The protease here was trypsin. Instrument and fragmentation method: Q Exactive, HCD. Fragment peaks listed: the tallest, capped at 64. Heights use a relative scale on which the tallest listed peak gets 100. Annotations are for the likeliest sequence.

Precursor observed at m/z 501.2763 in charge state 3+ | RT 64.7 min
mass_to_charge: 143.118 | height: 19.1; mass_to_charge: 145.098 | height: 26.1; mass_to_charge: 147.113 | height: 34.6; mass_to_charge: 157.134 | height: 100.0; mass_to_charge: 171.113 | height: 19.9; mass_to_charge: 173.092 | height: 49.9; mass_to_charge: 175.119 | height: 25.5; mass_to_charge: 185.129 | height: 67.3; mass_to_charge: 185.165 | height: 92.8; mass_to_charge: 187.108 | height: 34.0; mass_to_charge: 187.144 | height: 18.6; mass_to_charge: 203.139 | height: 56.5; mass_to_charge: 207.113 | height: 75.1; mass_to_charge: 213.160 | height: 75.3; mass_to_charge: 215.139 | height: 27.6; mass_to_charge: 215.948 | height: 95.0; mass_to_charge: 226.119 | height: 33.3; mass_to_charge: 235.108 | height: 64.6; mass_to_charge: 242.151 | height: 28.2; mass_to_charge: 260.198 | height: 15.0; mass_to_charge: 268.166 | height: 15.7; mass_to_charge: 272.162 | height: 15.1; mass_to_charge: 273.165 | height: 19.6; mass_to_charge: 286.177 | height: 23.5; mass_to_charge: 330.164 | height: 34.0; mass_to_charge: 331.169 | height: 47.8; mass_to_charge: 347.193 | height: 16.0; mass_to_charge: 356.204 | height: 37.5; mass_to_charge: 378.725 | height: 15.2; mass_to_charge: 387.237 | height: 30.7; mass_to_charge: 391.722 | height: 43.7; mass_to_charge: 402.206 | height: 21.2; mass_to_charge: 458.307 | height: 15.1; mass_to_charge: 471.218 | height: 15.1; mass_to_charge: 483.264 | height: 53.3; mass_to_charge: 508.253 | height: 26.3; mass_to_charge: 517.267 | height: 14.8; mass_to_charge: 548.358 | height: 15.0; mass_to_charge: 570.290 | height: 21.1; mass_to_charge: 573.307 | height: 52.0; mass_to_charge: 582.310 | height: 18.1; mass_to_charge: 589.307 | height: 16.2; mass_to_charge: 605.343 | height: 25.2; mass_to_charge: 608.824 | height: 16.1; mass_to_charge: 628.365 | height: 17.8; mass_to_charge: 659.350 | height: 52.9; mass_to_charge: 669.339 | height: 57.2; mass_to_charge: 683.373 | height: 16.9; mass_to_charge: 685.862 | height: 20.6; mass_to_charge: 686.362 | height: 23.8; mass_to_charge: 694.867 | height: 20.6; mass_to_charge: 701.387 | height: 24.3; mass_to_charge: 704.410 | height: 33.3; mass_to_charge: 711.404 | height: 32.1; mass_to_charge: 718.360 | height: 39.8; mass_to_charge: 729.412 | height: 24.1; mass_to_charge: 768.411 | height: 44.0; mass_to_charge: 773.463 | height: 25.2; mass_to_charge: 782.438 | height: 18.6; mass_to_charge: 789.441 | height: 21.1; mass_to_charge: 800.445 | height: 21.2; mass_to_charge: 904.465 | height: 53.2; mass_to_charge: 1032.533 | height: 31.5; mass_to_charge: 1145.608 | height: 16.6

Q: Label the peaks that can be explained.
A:
147.113	y1+ +K
347.193	y3+ +AE
718.360	y6+ +LEE
608.824	y10++
659.350	y11++ +T
694.867	y12++ +A
185.129	b2+ +LA
286.177	b3+ +T
330.164	y3-NH3+
685.862	y12-H2O++
686.362	y12-NH3++
268.166	b3-H2O+
157.134	a2+

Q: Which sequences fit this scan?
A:
1. LATELQKLEEAEK, probability 99%